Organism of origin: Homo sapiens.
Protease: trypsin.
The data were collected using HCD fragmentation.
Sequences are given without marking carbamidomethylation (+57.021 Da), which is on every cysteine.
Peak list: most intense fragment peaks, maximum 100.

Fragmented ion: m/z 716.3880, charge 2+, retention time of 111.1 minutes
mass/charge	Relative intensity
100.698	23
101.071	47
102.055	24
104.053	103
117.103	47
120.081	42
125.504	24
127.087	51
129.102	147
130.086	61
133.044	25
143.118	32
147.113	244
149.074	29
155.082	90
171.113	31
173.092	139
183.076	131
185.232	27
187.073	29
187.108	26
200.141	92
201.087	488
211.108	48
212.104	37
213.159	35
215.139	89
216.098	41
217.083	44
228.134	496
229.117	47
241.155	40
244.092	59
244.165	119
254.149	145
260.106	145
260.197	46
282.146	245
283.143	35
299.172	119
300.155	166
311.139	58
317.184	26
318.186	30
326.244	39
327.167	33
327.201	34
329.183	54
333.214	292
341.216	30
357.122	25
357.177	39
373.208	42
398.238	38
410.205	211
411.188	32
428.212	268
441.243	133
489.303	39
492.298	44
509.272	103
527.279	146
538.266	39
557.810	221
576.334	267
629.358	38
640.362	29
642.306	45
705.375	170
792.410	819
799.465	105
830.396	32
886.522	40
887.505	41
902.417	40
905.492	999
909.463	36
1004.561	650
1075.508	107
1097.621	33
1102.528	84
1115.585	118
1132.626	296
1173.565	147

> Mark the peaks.
905.492 y9, 792.410 y8, 1004.561 y10, 228.134 VQ internal, 201.087 b2, 1132.626 y11, 333.214 y3, 428.212 b4, 576.334 y6, 282.146 b3-H2O, 147.113 y1, 557.810 y11-H2O++, 410.205 b4-H2O, 705.375 y7, 300.155 b3, 129.102 y1-H2O, 527.279 b5, 173.092 a2, 183.076 b2-H2O, 299.172 AVQ internal, 1115.585 y11-NH3, 509.272 b5-H2O, 200.141 VQ-CO internal, 130.086 y1-NH3, 101.071 immonium Q, 217.083 SE internal, 489.303 y5, 398.238 AVQV internal, 213.159 VL internal, 327.201 VQV internal, 411.188 b4-NH3, 143.118 AV-CO internal, 171.113 AV internal, 341.216 QVL internal, 640.362 b6, 187.108 VS internal, 102.055 a1

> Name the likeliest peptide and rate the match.
1. EAVQVLSESGVSVK, firm, 99%

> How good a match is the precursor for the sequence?
The error is -0.2 ppm, given a calculated m/z of 716.3881.

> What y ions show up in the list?
y1, y3, y5, y6, y7, y8, y9, y10 and y11.

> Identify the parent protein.
Calcium-transporting ATPase type 2C member 2 (ATP2C2, O75185), residues 584 to 597.